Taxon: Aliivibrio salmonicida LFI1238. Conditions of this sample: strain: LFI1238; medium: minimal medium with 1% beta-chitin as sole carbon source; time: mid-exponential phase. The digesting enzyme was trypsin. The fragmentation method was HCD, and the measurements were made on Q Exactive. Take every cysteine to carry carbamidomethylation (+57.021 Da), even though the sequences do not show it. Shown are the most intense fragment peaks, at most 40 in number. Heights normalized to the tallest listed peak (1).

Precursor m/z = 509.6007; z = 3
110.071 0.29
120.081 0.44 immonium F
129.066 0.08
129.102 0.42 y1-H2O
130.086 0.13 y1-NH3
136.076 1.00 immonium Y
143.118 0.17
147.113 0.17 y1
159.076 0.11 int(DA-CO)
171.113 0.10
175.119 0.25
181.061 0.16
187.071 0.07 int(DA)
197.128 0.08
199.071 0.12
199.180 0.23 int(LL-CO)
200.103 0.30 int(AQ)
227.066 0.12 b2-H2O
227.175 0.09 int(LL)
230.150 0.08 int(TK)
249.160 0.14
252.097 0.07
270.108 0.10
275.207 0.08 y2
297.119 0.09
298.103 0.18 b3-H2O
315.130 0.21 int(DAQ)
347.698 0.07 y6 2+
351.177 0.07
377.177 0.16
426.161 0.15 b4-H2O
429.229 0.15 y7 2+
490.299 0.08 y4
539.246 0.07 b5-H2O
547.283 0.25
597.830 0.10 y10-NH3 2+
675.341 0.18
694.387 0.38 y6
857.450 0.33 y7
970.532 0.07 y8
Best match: EDAQLLYGFNTKK, 99%
Formula: C69H107N17O22 | Theoretical neutral mass: 1525.7777 Da | Precursor error: +1.7 ppm | Explained intensity: 68% | Protein: Holliday junction branch migration complex subunit RuvA (ruvA, B6EGJ3) | Organism: Aliivibrio salmonicida | Precursor neutral mass: 1525.780 Da